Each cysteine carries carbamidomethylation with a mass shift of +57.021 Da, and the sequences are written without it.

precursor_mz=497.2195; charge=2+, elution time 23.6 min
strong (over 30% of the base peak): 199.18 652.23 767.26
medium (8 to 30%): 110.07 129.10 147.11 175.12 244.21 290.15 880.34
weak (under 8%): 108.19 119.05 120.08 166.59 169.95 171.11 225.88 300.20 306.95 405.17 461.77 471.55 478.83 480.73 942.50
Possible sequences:
1) IIDSCDDR (99%)
Theoretical neutral mass: 992.4233 Da
Mass error: +1.1 ppm
Explained intensity: 68%
Backbone bonds with an ion: 6 of 7
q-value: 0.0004
Protein: Tyrosine kinase, putative (EHI_186990, C4LVR6)
Location: 369-376
Protein's organism: Entamoeba histolytica
Residues the ladder does not order: S4-C5
Marked peaks: 175.12 is y1, 199.18 is a2, 290.15 is y2, 405.17 is y3, 652.23 is y5, 767.26 is y6, 880.34 is y7

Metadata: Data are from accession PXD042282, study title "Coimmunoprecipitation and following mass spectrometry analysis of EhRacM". Species sampled: Entamoeba histolytica HM-1:IMSS. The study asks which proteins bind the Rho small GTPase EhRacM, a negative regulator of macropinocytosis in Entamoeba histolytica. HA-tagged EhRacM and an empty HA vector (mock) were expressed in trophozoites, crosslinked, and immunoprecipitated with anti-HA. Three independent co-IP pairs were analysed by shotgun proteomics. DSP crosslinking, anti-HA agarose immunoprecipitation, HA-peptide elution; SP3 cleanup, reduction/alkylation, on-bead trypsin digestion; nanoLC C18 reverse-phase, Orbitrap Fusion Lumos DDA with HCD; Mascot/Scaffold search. Sample conditions: strain: HM-1:IMSS; material: trophozoites; genotype: HA-EhRacM overexpression; treatment: DSP crosslinking; medium: BIS medium; extract: anti-HA co-immunoprecipitation eluate. Digestion enzyme: trypsin. Instrument: Orbitrap Fusion Lumos.